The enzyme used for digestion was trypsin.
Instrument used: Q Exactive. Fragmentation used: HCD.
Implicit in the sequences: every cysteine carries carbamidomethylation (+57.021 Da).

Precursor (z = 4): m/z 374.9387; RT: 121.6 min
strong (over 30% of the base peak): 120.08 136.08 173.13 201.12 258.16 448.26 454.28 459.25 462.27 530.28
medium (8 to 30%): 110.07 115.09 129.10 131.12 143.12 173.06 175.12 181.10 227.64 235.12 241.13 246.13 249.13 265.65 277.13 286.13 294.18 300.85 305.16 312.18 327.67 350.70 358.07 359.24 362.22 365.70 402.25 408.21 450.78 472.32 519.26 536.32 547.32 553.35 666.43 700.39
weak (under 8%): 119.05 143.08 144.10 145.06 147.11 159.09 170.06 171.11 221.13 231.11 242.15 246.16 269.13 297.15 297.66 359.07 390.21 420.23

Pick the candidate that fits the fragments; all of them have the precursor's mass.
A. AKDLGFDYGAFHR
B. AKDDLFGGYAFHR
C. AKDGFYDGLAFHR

AKDGFYDGLAFHR (C).

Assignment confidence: 0.99
Fragment assignments:
175.12,y1
312.18,y2
459.25,y3
530.28,y4
265.65,y4++
700.39,y6
350.70,y6++
408.21,y7++
519.26,b5
242.15,int(GLA)
110.07,imm(H)
120.08,imm(F)
136.08,imm(Y)